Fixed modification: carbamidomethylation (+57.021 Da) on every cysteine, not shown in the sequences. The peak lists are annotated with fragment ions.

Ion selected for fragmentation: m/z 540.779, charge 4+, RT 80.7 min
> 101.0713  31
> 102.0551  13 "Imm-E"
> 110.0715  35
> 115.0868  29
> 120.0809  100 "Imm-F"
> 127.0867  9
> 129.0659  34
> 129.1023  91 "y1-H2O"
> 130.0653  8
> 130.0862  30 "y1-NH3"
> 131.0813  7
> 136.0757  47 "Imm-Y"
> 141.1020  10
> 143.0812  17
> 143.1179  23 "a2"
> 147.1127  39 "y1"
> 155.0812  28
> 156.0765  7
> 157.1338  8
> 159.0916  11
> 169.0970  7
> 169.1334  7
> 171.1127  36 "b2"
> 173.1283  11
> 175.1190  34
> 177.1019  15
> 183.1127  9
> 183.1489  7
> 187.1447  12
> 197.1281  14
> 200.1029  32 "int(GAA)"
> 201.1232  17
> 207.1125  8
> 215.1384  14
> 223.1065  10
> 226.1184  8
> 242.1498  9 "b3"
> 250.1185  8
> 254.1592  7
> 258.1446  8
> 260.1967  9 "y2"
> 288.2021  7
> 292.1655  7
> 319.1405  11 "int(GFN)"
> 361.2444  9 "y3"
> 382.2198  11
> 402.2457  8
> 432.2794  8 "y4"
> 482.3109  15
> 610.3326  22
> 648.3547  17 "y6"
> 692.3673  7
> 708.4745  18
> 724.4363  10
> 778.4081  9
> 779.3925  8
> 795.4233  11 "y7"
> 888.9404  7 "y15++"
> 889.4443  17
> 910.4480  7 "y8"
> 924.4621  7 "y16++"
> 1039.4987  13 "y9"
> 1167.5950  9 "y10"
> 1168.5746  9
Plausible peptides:
* LGAAAGFNYKKEDFSEATLK | 99%
Intensity explained: 48% | Bonds covered: 13 of 19

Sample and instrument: This one is from Homo sapiens. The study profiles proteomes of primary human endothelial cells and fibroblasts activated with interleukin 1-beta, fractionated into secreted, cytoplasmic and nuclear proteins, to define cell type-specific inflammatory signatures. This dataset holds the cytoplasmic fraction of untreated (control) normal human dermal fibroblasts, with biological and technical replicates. Experimental condition: material: primary fibroblasts; treatment: untreated control; extract: cytoplasmic fraction; method: LC-MS/MS data-dependent, Q Exactive, label-free. enzyme=trypsin. Method used for fragmentation: HCD.